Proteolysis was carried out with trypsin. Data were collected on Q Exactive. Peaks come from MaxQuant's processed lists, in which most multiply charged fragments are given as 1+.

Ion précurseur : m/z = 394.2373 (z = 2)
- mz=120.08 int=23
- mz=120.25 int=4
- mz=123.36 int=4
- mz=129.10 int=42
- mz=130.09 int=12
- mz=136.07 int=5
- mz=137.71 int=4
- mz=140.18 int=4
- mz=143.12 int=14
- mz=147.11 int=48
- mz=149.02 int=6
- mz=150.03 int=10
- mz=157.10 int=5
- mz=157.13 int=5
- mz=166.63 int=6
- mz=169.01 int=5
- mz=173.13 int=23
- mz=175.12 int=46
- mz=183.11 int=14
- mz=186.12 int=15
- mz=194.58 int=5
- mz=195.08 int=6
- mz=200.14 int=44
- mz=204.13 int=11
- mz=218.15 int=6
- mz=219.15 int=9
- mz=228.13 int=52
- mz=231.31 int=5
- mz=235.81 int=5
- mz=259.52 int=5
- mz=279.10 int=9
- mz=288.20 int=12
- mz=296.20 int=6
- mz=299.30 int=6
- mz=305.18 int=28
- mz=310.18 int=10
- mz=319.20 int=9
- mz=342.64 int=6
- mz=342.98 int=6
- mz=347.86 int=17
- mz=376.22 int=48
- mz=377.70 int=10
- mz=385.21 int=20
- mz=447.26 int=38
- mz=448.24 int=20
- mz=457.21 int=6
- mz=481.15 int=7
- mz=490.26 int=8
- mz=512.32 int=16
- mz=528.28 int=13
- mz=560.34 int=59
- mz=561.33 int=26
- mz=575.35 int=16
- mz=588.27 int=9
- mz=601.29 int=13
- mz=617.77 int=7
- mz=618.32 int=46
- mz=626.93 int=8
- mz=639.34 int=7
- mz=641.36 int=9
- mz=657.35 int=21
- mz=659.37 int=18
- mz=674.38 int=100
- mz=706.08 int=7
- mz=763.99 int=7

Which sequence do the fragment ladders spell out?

Converting the precursor at m/z 394.2373 (2+) to neutral mass gives 786.460 Da.

y series read C-terminus first; origin at water plus a proton (19.018):
y1 147.11: +128.09 = K
y2 204.13: +57.02 = G
y3 305.18: +101.05 = T
y4 376.22: +71.04 = A
y5 447.26: +71.04 = A
y6 560.34: +113.08 = L/I
y7 674.38: +114.04 = N
Intact peptide (MH+) less the final y ion: 113.09 = L/I

b series, read from the N-terminus, starting from a proton (1.007):
b2 228.13: +227.12 = a gap, perhaps A + R, or L/I + N, or Q + V
b? 641.36: +413.23 = an open gap
Taking water and the last b ion from MH+ leaves 128.10 = K

Matched peptide: INLAATGK. Calculated mass: 786.460 Da. The steps do not tell L from I, so the letters chosen there are not shown by the ladders.

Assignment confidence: 0.99
Marked peaks: 147.11 (y(1)) | 204.13 (y(2)) | 305.18 (y(3)) | 376.22 (y(4)) | 447.26 (y(5)) | 560.34 (y(6)) | 674.38 (y(7)) | 228.13 (b(2)) | 641.36 (b(7)) | 129.10 (y(1)-H2O) | 130.09 (y(1)-NH3) | 186.12 (y(2)-H2O) | 657.35 (y(7)-NH3) | 200.14 (a(2))